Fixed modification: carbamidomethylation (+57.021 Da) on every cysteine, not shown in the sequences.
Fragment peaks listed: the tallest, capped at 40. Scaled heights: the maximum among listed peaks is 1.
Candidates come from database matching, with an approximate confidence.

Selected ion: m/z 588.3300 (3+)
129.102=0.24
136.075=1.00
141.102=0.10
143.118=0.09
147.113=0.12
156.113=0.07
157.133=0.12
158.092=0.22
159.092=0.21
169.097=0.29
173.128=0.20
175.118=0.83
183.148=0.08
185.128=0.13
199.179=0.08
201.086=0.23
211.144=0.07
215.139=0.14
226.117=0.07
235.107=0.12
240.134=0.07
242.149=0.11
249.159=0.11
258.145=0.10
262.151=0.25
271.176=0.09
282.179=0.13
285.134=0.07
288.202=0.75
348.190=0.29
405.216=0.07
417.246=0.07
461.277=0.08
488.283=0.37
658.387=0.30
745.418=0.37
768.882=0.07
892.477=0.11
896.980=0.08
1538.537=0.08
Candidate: LAYLQ[Deamidated]PALFSGLAELR, uncertain, 55%; else LAYLQPALFSGLAELR selected as M+1, uncertain, 45%
Protein: Insulin-like growth factor-binding protein complex acid labile subunit (IGFALS, P35858)
Organism: Homo sapiens
Fragment assignments under the best match:
136.075  immonium Y
141.102  int. PA-CO
157.133  a_2
158.092  y_1-NH3
169.097  int. PA
175.118  y_1
185.128  b_2
201.086  int. AE
235.107  int. AY
240.134  int. SGL-H2O
242.149  int. GLA
258.145  int. SGL
271.176  y_2-NH3
282.179  int. PAL
288.202  y_2
348.190  b_3
417.246  y_3
461.277  b_4
488.283  y_4
658.387  y_6
745.418  y_7
892.477  y_8

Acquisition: The sample under study is from Homo sapiens. Urinary exosomes isolated from human urine; proteins digested, peptides fractionated for deep proteome analysis; ubiquitin-remnant (K-GG) peptides enriched by immunoprecipitation; LC-MS/MS on Q Exactive. The sample: material: urinary exosomes. Digest: trypsin. For these spectra the fragmentation method was HCD.